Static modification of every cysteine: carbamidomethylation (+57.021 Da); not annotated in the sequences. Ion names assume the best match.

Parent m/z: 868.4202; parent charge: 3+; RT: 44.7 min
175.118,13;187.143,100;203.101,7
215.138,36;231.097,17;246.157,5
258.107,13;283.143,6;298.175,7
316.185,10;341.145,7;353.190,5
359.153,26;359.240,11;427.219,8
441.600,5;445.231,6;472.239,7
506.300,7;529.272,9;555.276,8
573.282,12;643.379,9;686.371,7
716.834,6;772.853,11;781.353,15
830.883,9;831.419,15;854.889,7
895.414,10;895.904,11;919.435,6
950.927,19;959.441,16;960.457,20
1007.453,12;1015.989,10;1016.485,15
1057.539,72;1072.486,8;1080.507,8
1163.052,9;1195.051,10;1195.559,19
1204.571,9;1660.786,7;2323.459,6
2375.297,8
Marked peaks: 175.118: y1; 246.157: y2; 359.240: y3; 506.300: y4; 1057.539: y9; 529.272: y9(2+); 1204.571: y10; 716.834: y12(2+); 781.353: y13(2+); 1660.786: y14; 830.883: y14(2+); 895.414: y15(2+); 959.441: y16(2+); 1015.989: y17(2+); 1195.051: y20(2+); 215.138: b2; 316.185: b3; 445.231: b4; 573.282: b5; 686.371: b6; 472.239: y8-NH3(2+); 772.853: y13-NH3(2+); 950.927: y16-NH3(2+); 1007.453: y17-NH3(2+); 1163.052: y20-CH4SO(2+); 298.175: b3-H2O; 427.219: b4-H2O; 555.276: b5-H2O; 187.143: a2; 203.101: int TE-CO; 231.097: int TE; 258.107: int EQ; 341.145: int TEQ-H2O; 359.153: int TEQ; 1016.485: y17(2+) M+1; 1195.559: y20(2+) M+1
Candidate: TITEQIQEVENNM[+15.9949]PETSHFLAR
How sure: 0.99
Modified residues: oxidation on M13 | Molecular formula: C110H175N31O40S | Mass error: +2.1 ppm | Share of listed intensity explained: 83% | Bond coverage: 15 of 21 | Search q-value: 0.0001 | Precursor neutral mass: 2602.239 Da | Residues the ladder does not order: T1-I2, P14-H18

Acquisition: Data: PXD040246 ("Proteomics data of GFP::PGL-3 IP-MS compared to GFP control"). Sample: Caenorhabditis elegans. Immunoprecipitation-mass spectrometry was used to identify protein components of PGL granules in heat-stressed Caenorhabditis elegans embryos. GFP::PGL-3 was pulled down with GFP-Trap beads from extracts of embryos grown at 26 °C and compared with a GFP-only control pull-down. Sample conditions: material: embryos; treatment: heat stress (26 °C); extract: GFP-Trap immunoprecipitation. Enzymatic digestion was performed using trypsin. Fragmentation: HCD; instrument: Orbitrap Exploris 480.